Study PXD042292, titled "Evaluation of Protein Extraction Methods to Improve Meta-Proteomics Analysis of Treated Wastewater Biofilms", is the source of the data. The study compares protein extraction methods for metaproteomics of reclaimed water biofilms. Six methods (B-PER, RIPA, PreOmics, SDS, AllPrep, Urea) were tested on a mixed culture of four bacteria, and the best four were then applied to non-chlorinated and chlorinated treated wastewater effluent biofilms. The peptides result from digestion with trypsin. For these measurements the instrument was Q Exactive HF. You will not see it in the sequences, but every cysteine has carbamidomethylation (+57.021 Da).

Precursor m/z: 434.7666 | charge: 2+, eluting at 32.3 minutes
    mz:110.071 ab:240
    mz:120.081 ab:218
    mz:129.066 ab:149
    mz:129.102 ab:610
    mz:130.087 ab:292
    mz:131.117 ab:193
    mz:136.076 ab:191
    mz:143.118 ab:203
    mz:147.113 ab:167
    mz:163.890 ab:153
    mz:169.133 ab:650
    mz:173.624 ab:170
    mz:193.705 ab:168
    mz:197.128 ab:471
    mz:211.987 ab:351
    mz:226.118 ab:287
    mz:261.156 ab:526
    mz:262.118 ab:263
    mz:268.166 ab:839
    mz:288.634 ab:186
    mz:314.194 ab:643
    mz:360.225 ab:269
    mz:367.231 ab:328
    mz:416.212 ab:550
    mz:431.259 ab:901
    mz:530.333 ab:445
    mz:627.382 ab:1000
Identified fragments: 129.07 is b2+; 129.10 is y1-H2O+; 130.09 is y1-NH3+; 147.11 is y1+; 169.13 is PV-CO internal; 197.13 is PV internal; 261.16 is y2+; 268.17 is GLP internal; 314.19 is y6++; 360.23 is y3+; 367.23 is GLPV internal; 431.26 is y4+; 530.33 is y5+; 627.38 is y6+
Best candidate: AGLPVAVNK, probability 0.99
Precursor error: +1.0 ppm
Explained intensity: 70%
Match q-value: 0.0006
Source protein: Thiosulfate sulfurtransferase YgaP (ygaP, P55734)
Location: 99-107
Protein's organism: Escherichia coli
Neutral mass: 867.519 Da
Order taken from the database: A1-G2